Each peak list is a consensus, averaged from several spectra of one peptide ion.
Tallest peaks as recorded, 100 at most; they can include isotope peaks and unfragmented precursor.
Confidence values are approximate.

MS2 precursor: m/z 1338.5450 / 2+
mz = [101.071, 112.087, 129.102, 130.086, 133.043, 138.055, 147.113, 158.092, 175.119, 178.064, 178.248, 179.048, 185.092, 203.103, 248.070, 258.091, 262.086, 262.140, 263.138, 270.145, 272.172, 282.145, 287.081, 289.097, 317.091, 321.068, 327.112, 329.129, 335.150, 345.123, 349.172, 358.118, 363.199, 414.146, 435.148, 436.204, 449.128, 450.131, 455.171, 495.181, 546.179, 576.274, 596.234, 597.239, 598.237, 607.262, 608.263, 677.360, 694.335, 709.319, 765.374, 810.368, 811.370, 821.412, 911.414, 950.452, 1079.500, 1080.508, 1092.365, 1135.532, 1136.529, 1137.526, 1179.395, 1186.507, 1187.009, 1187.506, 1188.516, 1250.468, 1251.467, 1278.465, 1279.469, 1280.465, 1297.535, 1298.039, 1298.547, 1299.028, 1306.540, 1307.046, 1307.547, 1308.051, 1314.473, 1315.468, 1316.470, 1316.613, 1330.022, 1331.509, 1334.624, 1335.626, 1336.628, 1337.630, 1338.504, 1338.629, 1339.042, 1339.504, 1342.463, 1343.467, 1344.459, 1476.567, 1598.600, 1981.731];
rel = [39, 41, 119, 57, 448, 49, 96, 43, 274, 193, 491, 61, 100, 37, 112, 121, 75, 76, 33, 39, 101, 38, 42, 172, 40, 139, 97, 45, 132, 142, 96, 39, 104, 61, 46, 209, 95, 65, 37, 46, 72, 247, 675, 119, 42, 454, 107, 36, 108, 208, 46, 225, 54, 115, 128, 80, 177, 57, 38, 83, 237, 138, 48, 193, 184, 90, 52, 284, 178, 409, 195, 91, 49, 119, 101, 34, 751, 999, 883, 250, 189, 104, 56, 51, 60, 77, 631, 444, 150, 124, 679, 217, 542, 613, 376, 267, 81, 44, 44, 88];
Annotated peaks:
147.113  y1 +K
262.140  y2 +D
349.172  y3 +S
436.204  y4 +S
596.234  y5 +C[+57.0215]
709.319  y6 +I
810.368  y7 +T
911.414  y8 +T
1079.500  y10 +PA
1136.529  y11 +G
1334.624  y13 +PT
1186.507  y22^2
1342.463  b11
129.102  y1-H2O
130.086  y1-NH3
1316.613  y13-H2O
1092.365  b9-CH4SO
1179.395  b10-CH4SO
1278.465  b11-CH4SO
1476.567  b13-CH4SO
1314.473  a11
1306.540  precursor-CH4SO^2
1330.022  precursor-NH3^2
270.145  int(PAT)
450.131  int(C[+57.0215]SSD)
112.087  Imm-R-NH3
133.043  Imm-C(cam)
263.138  y2 13C
597.239  y5 13C
598.237  y5 13C2
811.370  y7 13C
1080.508  y10 13C
1137.526  y11 13C
1187.009  y22^2 13C
1187.506  y22^2 13C2
1279.469  b11-CH4SO 13C
1280.465  b11-CH4SO 13C2
1307.046  precursor-CH4SO^2 13C
1307.547  precursor-CH4SO^2 13C2
1308.051  precursor-CH4SO^2 13C3
1315.468  a11 13C
1316.470  a11 13C2
1335.626  y13 13C
1336.628  y13 13C2
1337.630  y13 13C3
1343.467  b11 13C
1344.459  b11 13C2
ID: [+42.0106]-M[+15.9949]DC[+57.0215]C[+57.0215]ASRGC[+57.0215]SVPTGPATTIC[+57.0215]SSDK
Certainty: 99%
Close rivals: nothing close
Mods: acetylation on the N-terminus, oxidation on M1, carbamidomethylation on C3, carbamidomethylation on C4, carbamidomethylation on C9 and carbamidomethylation on C20; Calculated monoisotopic mass: 2675.0754 Da; Intensity explained: 58%; Protein's organism: Homo sapiens

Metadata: Taxonomy: Homo sapiens. Fragmentation type: HCD.